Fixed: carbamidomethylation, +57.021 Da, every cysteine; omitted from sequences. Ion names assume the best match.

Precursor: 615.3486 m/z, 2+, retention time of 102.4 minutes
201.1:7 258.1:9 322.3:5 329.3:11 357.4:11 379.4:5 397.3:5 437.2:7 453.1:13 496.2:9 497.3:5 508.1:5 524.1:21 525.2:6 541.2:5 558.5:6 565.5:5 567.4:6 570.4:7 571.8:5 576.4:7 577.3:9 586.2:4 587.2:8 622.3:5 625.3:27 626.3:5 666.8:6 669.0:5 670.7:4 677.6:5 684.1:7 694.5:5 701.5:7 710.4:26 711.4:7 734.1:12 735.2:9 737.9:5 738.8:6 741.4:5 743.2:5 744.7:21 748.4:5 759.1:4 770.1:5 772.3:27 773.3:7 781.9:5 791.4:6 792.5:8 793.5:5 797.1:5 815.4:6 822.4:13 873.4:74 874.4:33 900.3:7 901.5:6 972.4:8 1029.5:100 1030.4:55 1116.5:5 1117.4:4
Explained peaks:
b2	201.1
b3	258.1
a4	329.3
y3	397.3
y7++	437.2
y4	496.2
y10++	571.8
y5-H2O	577.3
y6	710.4
y6 iso1	711.4
b8-H2O	815.4
y7	873.4
y7 iso1	874.4
y8	972.4
y9	1029.5
y9 iso1	1030.4
Peptide: SIGVYDVVELK(+8.01)
Conf.: 0.99
Modified residues: a heavy SILAC label on K11
Molecular formula: C50[13C]6H92N10[15N]2O18
Monoisotopic mass: 1228.6795 Da
Precursor error: +2.6 ppm
Intensity explained: 50%
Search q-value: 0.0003
Taxon: Homo sapiens

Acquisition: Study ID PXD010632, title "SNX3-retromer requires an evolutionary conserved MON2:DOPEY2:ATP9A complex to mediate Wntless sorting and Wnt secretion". Sample organism: Homo sapiens. Protein cleavage by trypsin. Spectra from LTQ Orbitrap Velos, fragmentation method CID. MS2 resolution: low (0.5 m/z tolerance).